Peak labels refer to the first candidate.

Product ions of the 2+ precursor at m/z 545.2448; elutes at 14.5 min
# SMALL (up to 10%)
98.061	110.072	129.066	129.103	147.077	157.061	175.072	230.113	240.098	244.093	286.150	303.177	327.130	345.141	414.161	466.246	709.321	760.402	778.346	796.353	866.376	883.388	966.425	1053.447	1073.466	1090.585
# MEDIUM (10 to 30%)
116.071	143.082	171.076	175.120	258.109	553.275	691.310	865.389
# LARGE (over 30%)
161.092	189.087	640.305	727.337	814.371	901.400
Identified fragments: 901.400: y8; 727.337: y6; 814.371: y7; 640.305: y5; 161.092: a2; 189.087: b2; 171.076: b2-H2O; 258.109: b3-H2O; 553.275: y4; 175.120: y1; 883.388: y8-H2O; 175.072: int(SS); 466.246: y3; 147.077: int(SS-CO); 796.353: y7-H2O; 157.061: int(SS-H2O); 345.141: b4-H2O; 303.177: y2; 709.321: y6-H2O; 286.150: y2-NH3
Candidate: STSSSSSYQR
Confidence: almost certain
Formula: C42H68N14O20
Monoisotopic mass: 1088.4734 Da
Share of listed intensity explained: 74%
Bonds covered: 8 of 9
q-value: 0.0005
From protein: Folliculin-interacting protein 2 (FNIP2, Q9P278)
Residues: 259-268
Organism: Homo sapiens
Stretches of unproven order: S1-T2

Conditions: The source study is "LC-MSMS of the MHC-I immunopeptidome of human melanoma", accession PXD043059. The sample comes from Homo sapiens. Sample conditions: extract: MHC class I immunoprecipitated peptides. No protease step here; the peptides were measured undigested. Spectrometer: orbitrap.